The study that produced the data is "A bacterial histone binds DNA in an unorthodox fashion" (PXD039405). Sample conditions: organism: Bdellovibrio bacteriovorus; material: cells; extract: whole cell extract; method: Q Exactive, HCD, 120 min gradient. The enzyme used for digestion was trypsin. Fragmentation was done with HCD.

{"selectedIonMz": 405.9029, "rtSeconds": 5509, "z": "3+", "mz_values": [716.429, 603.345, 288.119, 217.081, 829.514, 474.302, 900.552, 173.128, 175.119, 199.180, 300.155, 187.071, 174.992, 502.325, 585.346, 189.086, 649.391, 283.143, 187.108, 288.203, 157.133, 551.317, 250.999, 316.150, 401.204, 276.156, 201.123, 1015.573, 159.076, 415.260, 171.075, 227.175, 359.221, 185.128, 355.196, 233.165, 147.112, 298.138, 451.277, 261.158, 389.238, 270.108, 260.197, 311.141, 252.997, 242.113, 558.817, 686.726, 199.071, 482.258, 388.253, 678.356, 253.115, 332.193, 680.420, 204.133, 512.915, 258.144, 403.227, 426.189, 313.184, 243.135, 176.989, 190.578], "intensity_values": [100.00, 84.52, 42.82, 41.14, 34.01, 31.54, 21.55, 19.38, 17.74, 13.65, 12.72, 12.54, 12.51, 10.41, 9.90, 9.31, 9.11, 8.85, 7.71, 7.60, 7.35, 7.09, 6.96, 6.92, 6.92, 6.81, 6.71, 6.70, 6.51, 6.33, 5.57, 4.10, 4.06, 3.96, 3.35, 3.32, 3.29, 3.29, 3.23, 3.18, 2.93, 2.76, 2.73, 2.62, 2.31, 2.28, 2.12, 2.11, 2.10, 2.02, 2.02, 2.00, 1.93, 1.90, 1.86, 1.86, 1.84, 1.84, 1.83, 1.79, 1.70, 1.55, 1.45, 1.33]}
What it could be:
- VTDALIEK(cm)LR (moderate, 75%)
Peak assignments:
175.119  y1
288.203  y2
474.302  y3
603.345  y4
716.429  y5
829.514  y6
415.260  y6++
900.552  y7
1015.573  y8
558.817  y9++
201.123  b2
316.150  b3
298.138  b3-H2O
482.258  b5-H2O
173.128  a2
157.133  AL-CO internal
159.076  DA-CO internal
185.128  AL internal
187.071  DA internal
189.086  TD-CO internal
199.071  TD-H2O internal
199.180  LI-CO internal
217.081  TD internal
227.175  LI internal
243.135  IE internal
270.108  TDA-H2O internal
288.119  TDA internal
300.155  DAL internal
401.204  TDAL internal